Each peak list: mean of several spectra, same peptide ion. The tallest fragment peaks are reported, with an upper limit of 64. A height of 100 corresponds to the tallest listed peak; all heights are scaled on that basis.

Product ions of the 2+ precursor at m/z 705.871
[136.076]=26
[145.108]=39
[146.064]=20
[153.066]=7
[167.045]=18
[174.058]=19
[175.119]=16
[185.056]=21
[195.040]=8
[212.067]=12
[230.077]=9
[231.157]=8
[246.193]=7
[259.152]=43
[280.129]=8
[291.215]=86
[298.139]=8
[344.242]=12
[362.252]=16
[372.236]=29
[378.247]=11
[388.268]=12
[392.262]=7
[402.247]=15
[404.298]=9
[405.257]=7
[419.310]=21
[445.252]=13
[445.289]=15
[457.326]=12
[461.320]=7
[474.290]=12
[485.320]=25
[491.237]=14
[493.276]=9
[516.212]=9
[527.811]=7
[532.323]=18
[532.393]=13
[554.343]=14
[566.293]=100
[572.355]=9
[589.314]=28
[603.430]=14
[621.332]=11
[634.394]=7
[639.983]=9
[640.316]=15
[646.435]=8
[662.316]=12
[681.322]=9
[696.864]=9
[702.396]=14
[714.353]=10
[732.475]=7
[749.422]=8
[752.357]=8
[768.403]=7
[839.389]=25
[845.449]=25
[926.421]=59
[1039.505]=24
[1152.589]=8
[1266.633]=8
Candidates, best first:
- (itraq4)-NILSSADYVER | very strong
Molecular formula: C58[13C]3H99N16[15N]O21
Calculated monoisotopic mass: 1409.7272 Da
Residues whose order the peaks leave open: Y8-E10
Assignments: y4 566.293; y8 926.421; b1 259.152; tag ion 145.108; b2 372.236; Y immonium 136.076; b3 485.320; y7 839.389; b7 845.449; y9 1039.505; y1 175.119; b4-H2O 554.343; a2 344.242; a3 457.326; b4 572.355; precursor-H2O++ 696.864; y5 681.322; y6 752.357; y10 1152.589; a1 231.157

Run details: The sample under study is from Plasmodium falciparum. Fragmented by HCD.